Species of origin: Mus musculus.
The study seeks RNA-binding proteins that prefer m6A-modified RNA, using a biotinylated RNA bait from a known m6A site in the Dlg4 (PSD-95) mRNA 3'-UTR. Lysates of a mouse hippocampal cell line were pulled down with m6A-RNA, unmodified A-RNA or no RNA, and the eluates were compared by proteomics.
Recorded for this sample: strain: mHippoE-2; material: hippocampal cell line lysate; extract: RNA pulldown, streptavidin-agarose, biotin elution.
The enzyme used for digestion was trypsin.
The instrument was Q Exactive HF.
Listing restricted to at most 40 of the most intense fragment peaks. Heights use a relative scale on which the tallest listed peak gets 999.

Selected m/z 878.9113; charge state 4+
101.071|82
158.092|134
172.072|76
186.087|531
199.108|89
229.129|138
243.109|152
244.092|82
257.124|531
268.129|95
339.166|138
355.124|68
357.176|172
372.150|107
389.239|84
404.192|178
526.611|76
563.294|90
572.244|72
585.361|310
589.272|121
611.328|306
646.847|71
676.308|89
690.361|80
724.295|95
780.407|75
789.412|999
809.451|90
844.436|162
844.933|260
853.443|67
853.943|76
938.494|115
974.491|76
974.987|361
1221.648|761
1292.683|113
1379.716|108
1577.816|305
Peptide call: NAAFGQSGGANSDSNSVGNAQPTSAPSVESHPVLEK picked at isotope +1 [30%] or NAAFGQSGGANSDSNSVGN[Deamidated]AQPTSAPSVESHPVLEK [30%] or NAAFGQSGGAN[Deamidated]SDSNSVGNAQPTSAPSVESHPVLEK [10%] or NAAFGQSGGANSDSN[Deamidated]SVGNAQPTSAPSVESHPVLEK [10%]
Taxon: Mus musculus
Peak annotations under the best match: 389.239 = y3; 585.361 = y5; 809.451 = y7; 938.494 = y8; 1221.648 = y11; 611.328 = y11^2; 1292.683 = y12; 646.847 = y12^2; 1379.716 = y13; 690.361 = y13^2; 1577.816 = y15; 789.412 = y15^2; 526.611 = y15^3; 853.443 = y16^2; 974.491 = y19^2; 186.087 = b2; 257.124 = b3; 404.192 = b4; 589.272 = b6; 676.308 = b7; 780.407 = y15-H2O^2; 844.436 = y16-H2O^2; 844.933 = y16-NH3^2; 572.244 = b6-NH3; 158.092 = a2; 229.129 = a3; 172.072 = int GN; 199.108 = int PT; 243.109 = int GAN; 357.176 = int PTSA; 101.071 = imm(Q); 853.943 = y16^2+i; 974.987 = y19^2+i